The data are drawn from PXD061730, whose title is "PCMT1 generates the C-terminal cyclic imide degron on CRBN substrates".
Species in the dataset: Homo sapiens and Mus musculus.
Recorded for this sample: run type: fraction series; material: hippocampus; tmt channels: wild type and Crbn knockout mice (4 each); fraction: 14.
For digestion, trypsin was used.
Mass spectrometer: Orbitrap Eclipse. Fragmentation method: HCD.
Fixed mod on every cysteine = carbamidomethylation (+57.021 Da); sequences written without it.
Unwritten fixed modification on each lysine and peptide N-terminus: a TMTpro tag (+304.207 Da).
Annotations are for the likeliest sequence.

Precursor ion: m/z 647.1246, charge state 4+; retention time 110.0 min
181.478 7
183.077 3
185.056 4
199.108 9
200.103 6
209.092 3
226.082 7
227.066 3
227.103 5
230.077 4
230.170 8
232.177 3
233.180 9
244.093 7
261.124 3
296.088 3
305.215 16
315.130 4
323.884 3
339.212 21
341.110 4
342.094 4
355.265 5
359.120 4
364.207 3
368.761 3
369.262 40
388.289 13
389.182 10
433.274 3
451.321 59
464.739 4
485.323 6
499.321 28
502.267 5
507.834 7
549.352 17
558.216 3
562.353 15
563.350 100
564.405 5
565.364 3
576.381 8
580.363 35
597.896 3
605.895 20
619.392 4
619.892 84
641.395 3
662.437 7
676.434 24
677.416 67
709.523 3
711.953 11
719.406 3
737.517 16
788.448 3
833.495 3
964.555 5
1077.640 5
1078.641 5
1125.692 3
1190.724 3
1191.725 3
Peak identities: 451.321 [y1 +K], 580.363 [y2 +E], 677.416 [y3 +P], 339.212 [y3++], 737.517 [b1 +K], 369.262 [b1++], 499.321 [b3++ +PY], 1125.692 [b4 +Q], 563.350 [b4++], 619.892 [b5++ +L], 676.434 [b6++ +I], 711.953 [b7++ +A], 833.495 [b9++ +QD], 562.353 [y2-H2O], 788.448 [y4-H2O], 709.523 [a1], 199.108 [EP-CO internal], 200.103 [AQ internal], 209.092 [EP-H2O internal], 227.103 [EP internal], 230.077 [DN internal], 244.093 [QD internal], 261.124 [PY internal], 315.130 [AQD internal], 341.110 [DNE-H2O internal], 359.120 [DNE internal], 389.182 [PYQ internal], 502.267 [PYQL internal], 305.215 [tag ion]
Suggested sequence: KPYQLIAQDNEPEK
Confidence: high, 99%
Molecular formula: C98[13C]21H192N22[15N]6O34
Precursor mass error: +0.4 ppm
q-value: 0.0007
From protein: Excitatory amino acid transporter 1 (Slc1a3, P56564)
Neutral mass: 2584.469 Da